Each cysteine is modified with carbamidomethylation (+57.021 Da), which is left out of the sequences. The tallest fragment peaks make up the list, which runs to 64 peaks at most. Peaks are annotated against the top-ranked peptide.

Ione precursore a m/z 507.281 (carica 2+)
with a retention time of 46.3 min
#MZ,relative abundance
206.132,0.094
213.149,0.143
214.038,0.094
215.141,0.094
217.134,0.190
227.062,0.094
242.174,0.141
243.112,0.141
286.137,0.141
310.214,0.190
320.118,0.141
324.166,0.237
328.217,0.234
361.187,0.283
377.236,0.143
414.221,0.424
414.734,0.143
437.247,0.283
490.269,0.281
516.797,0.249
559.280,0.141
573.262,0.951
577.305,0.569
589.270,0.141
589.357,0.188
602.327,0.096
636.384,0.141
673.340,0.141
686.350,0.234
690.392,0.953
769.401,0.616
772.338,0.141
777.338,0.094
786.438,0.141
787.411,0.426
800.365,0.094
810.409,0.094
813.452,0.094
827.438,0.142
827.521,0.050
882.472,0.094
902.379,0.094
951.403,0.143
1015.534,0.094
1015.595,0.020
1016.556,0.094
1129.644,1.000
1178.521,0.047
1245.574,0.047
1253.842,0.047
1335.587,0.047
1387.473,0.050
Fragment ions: y4 at 490.27, y5 +S at 577.31, y6 +L at 690.39, y7 +H at 827.44, y7²⁺ at 414.22, b3 +SVH at 324.17, b4 +L at 437.25, y7-NH3 at 810.41
Match: SVHLSPAFR, probability 99%
Modified residues: none | Monoisotopic mass: 1012.5454 Da | Matched intensity: 27% | Backbone bonds with an ion: 4 of 8 | Precursor neutral mass: 1012.547 Da

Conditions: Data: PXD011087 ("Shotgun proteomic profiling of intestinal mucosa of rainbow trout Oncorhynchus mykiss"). Organism(s): Oncorhynchus mykiss. Sample conditions: material: posterior intestinal mucosa; treatment: Yersinia ruckeri biotype 2 (A7959-11) bath exposure; time: 3 days post exposure; extract: FASP tryptic digest. Protein cleavage by trypsin. What were the spectra measured on? TripleTOF 5600.